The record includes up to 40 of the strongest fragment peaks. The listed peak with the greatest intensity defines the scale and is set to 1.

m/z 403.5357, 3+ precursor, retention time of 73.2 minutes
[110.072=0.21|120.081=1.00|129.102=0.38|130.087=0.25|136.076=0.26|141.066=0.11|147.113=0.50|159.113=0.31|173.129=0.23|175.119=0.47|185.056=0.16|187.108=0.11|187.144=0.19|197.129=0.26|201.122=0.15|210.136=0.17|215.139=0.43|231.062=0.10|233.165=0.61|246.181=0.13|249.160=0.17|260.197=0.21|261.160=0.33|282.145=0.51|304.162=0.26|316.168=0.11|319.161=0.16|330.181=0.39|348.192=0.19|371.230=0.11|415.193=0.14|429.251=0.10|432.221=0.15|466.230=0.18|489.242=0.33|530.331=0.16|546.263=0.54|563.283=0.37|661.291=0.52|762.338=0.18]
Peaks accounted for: 175.119 y1; 304.162 y2; 432.221 y3; 489.242 y4; 546.263 y5; 661.291 y6; 762.338 y7; 261.160 b2; 348.192 b3; 415.193 y3-NH3; 330.181 b3-H2O; 429.251 b4-H2O; 233.165 a2; 159.113 int(SV-CO); 173.129 int(VT-CO); 187.108 int(SV); 201.122 int(VT); 120.081 imm. F
Candidate: IFSVTN(deam)GGQER
Conf.: firm
Cleavages seen: 9 of 10
Protein: Amine oxidase [flavin-containing] A (MAOA, P21397)
Residues: 207-217
Species: Homo sapiens
Residues whose order the peaks leave open: I1-F2

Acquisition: The sample was sourced from Homo sapiens. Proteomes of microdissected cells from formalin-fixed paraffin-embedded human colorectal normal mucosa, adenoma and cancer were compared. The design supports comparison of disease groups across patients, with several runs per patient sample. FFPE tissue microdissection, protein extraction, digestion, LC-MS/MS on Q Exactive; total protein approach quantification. Experimental condition: material: colorectal tissue, microdissected cells (FFPE); clinical group: adenoma. Cleavage enzyme: trypsin. Fragmentation = HCD.